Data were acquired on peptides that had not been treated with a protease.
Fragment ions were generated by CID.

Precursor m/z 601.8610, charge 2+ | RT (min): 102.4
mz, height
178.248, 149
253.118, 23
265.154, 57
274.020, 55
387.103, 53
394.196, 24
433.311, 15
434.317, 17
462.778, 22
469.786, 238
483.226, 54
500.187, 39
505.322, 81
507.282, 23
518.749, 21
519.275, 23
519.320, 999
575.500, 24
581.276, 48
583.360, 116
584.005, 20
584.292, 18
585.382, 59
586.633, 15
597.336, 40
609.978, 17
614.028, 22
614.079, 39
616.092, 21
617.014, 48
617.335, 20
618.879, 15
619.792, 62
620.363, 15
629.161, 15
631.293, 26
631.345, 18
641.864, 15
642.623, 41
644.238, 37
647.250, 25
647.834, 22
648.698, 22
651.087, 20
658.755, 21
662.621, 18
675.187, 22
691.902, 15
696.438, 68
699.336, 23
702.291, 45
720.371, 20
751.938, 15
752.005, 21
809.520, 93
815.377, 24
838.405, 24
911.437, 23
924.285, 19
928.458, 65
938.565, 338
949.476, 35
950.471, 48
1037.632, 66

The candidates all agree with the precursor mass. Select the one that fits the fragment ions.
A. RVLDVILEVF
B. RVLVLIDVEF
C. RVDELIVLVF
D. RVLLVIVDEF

Chosen: A (RVLDVILEVF). How many b and y ions does each candidate match? 11 for A, 4 for B, 5 for C and 2 for D.

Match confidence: almost certain, 99%
Fragment assignments: 265.154 y2, 394.196 y3, 507.282 y4, 620.363 y5, 583.360 b5, 696.438 b6, 809.520 b7, 938.565 b8, 469.786 b8^2+, 1037.632 b9, 519.320 b9^2+